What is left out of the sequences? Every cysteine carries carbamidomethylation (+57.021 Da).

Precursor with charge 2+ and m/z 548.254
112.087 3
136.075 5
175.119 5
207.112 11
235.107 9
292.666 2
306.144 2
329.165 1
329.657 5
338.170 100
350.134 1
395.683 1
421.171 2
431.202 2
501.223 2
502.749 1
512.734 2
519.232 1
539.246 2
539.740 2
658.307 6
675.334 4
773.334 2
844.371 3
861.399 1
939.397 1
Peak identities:
175.119	y1 +R
675.334	y5
338.170	y5++
395.683	y6++ +D
861.399	y7 +A
431.202	y7++
512.734	y8++ +Y
235.107	b2 +AY
306.144	b3 +A
421.171	b4 +D
658.307	y5-NH3
329.165	y5-H2O++
329.657	y5-NH3++
773.334	y6-NH3
844.371	y7-NH3
207.112	a2
539.246	p-H2O++
539.740	p-NH3++
350.134	internal-YAD
501.223	internal-PCSR
112.087	imm(R-NH3)
136.075	imm(Y)
Ranked matches:
1. AYADPCSRR (prob. 0.99)
Mods: only the fixed ones
Calculated monoisotopic mass: 1094.4927 Da
Cleavages seen: 5 of 8
Organism: Homo sapiens
Stretches of unproven order: P5-R8

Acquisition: Biological source: Homo sapiens. Experimental condition: strain: HEK293T; material: cells. Digested with trypsin. Fragmentation was done with HCD.